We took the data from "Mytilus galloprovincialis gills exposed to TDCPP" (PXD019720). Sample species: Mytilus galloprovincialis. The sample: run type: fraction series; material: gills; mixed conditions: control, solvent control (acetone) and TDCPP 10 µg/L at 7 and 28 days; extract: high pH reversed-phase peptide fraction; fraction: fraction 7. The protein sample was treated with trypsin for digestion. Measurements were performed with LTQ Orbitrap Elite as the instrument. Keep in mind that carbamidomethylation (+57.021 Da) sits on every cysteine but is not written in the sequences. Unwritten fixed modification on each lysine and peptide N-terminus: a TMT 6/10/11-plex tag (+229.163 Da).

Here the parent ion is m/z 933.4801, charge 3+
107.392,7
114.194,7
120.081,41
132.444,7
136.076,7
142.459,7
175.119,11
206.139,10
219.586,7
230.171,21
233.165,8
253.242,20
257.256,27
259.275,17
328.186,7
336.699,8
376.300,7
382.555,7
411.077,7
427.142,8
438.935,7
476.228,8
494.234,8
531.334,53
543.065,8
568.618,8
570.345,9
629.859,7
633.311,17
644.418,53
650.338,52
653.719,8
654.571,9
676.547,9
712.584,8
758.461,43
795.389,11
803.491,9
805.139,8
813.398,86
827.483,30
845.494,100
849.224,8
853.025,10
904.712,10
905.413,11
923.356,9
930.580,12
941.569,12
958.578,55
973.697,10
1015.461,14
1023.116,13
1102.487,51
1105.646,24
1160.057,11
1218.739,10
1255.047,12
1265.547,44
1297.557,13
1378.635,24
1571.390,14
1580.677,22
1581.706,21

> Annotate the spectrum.
175.119 → y1 +R
650.338 → y6
813.398 → y7 +Y
1015.461 → y9 +SD
1102.487 → y10 +S
1265.547 → y11 +Y
1378.635 → y12 +L
531.334 → b3 +STL
644.418 → b4 +I
758.461 → b5 +N
845.494 → b6 +S
958.578 → b7 +L
1105.646 → b8 +F
1218.739 → b9 +L
633.311 → y6-NH3
795.389 → y7-H2O
827.483 → b6-H2O
930.580 → a7
476.228 → PGPSH internal
120.081 → Imm-F
136.076 → Imm-Y
230.171 → cleaved tag

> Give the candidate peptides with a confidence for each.
STLINSLFLSDLYSSDYPGPSHR
Match probability: 99%

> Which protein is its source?
Septin 7 (MGAL_10B012631, A0A8B6EAT0), residues 210 to 232.

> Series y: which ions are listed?
y1, y6, y7, y9, y10, y11 and y12.